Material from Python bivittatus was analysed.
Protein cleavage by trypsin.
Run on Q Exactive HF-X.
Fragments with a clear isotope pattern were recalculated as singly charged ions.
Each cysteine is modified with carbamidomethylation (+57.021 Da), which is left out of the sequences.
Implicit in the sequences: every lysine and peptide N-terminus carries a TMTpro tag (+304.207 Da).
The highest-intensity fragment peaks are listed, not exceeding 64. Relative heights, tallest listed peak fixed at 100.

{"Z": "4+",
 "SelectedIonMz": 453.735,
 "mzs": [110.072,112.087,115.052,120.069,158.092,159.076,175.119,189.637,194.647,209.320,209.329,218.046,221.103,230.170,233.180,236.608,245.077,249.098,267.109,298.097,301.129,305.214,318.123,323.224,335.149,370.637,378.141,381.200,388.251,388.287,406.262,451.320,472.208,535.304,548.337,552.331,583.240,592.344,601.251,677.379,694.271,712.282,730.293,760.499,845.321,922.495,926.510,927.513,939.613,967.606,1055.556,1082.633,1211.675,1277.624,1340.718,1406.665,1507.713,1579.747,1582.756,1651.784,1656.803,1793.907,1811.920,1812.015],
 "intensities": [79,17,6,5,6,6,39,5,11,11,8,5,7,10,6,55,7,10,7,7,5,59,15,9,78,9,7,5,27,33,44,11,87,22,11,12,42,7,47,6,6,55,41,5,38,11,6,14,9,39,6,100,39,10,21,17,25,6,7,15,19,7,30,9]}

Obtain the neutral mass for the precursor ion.
The expression (m/z − 1.00728) × 4 evaluates to 1810.911 Da.

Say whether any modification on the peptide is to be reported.
No, none to report.

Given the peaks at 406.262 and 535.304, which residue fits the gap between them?
The step is 129.042; glutamate (E) has residue mass 129.043 and matches it.

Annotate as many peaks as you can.
175.119 = y(1) +R, 335.149 = y(2) +C, 472.208 = y(3) +H, 236.608 = y(3)^2+, 601.251 = y(4) +E, 301.129 = y(4)^2+, 730.293 = y(5) +E, 845.321 = y(6) +D, 1277.624 = y(7) +K, 1406.665 = y(8) +E, 406.262 = b(1) +T, 535.304 = b(2) +E, 967.606 = b(3) +K, 1082.633 = b(4) +D, 1211.675 = b(5) +E, 1340.718 = b(6) +E, 158.092 = y(1)-NH3, 318.123 = y(2)-NH3, 583.240 = y(4)-H2O, 712.282 = y(5)-H2O, 939.613 = a(3), 1811.920 = parent, 245.077 = DE internal, 249.098 = EH-H2O internal, 267.109 = EH internal, 298.097 = HC internal, 548.337 = KD internal, 677.379 = EKD internal, 110.072 = imm. H, 112.087 = imm. R-NH3, 305.214 = tag ion

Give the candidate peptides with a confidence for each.
1. TEKDEEHCR (99%)

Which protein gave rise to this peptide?
Proteasomal ubiquitin receptor ADRM1 (ADRM1, A0A9F2RAJ9), residues 113 to 121.

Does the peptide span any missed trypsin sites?
Number missed: 1, directly after K3.

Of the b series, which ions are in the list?
b1, b2, b3, b4, b5 and b6.

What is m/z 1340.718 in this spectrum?
Peak at m/z 1340.718, assigned b(6): the first 6 residues (TEKDEE), charge 1+.